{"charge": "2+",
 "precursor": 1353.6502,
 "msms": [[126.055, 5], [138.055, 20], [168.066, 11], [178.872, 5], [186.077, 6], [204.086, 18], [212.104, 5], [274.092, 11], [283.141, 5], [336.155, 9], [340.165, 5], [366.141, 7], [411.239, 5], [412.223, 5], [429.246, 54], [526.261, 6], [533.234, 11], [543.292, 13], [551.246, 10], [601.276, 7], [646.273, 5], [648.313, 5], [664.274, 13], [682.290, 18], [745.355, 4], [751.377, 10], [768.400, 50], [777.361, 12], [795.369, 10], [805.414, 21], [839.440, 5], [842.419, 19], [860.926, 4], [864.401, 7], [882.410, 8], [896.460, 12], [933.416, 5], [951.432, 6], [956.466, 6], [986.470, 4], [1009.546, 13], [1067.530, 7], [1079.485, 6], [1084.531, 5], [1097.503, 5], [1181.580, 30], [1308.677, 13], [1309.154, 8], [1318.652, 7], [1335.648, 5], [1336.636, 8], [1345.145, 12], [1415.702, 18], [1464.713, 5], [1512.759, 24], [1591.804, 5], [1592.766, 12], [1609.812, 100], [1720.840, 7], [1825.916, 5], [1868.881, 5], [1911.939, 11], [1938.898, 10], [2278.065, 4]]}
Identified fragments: y4+ (429.246), y5+ +N (543.292), y7+ +PQ (768.400), y8+ +A (839.440), y9+ +G (896.460), y10+ +L (1009.546), y12+ +GD (1181.580), y13+ +H (1318.652), y14+ +P (1415.702), y15+ +P (1512.759), y16+ +P (1609.812), y16++ (805.414), y19+ +SSQ (1911.939), y19++ (956.466), b3+ +SFT (336.155), b5+ +SQ (551.246), b6+ +M (682.290), b7+ +L (795.369), b8+ +S (882.410), b10+ +SQ (1097.503), b19+ (1938.898), b22+ +PQN (2278.065), y4-NH3+ (412.223), y5-NH3+ (526.261), y7-NH3+ (751.377), y16-H2O+ (1591.804), y16-NH3+ (1592.766), y17-NH3+ (1720.840), y17-NH3++ (860.926), b5-H2O+ (533.234), b6-H2O+ (664.274), b7-H2O+ (777.361), b8-H2O+ (864.401), b9-H2O+ (951.432), b10-H2O+ (1079.485), prec-NH3++ (1345.145), internal NP (212.104), internal PNA (283.141), internal PQN (340.165), internal PPPHGD (601.276)
Best hit: SFTSQMLSSQPPPHGDLGAPQNPNAK
ID confidence: 99%
Mods: none | Monoisotopic mass: 2705.2868 Da | Matched intensity: 75% | From protein: Integrin beta-4 (ITGB4, P16144) | Taxon: Homo sapiens

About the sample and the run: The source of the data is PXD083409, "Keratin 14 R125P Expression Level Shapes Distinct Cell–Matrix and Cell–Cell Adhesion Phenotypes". The origin of the sample is Homo sapiens. Sample details: material: integrin adhesion complexes from keratinocytes; time: 72 h culture; extract: DTBP-crosslinked integrin adhesion complex isolation, in-gel trypsin digestion. The enzyme used for digestion was trypsin. The mass spectrometer was Q Exactive HF.